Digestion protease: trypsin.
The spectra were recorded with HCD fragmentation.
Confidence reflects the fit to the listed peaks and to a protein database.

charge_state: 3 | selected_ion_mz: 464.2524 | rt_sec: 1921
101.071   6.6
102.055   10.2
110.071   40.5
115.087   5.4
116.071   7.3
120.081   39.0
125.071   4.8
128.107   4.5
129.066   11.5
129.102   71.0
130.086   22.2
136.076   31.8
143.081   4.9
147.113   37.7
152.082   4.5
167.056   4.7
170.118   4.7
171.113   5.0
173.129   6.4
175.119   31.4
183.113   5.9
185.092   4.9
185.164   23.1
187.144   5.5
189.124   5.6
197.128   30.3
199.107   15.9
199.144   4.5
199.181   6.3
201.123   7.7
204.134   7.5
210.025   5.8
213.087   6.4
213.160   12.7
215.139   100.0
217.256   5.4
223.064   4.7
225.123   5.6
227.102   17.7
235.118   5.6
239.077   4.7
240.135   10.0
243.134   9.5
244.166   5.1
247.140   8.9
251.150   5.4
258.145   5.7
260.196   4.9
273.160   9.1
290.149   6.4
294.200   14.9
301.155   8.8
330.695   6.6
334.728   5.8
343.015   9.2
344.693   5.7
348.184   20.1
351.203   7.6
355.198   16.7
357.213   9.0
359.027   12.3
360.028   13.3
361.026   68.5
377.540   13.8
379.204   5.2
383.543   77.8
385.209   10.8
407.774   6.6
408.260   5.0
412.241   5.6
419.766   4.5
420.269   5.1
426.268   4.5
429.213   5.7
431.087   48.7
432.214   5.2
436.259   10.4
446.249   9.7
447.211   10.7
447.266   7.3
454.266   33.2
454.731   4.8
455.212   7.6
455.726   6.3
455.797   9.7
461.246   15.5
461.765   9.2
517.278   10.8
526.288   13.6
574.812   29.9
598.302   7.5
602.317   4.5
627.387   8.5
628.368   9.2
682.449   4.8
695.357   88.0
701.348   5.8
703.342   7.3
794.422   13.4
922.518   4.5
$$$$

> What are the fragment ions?
y1 +R = 175.119; y4 +SQA = 461.246; y5 +H = 598.302; y6 +P = 695.357; y6²⁺ = 348.184; y7 +V = 794.422; y8 +K = 922.518; y8²⁺ = 461.765; y9²⁺ +E = 526.288; y10²⁺ +P = 574.812; y10³⁺ = 383.543; b2 +EI = 243.134; y9-H2O²⁺ = 517.278; b2-H2O = 225.123; a1 = 102.055; a2 = 215.139; PEK internal = 355.198; EKV internal = 357.213; PEKV internal = 454.266; imm(Q) = 101.071; imm(H) = 110.071

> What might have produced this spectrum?
- EIPEKVPHSQAR: 0.99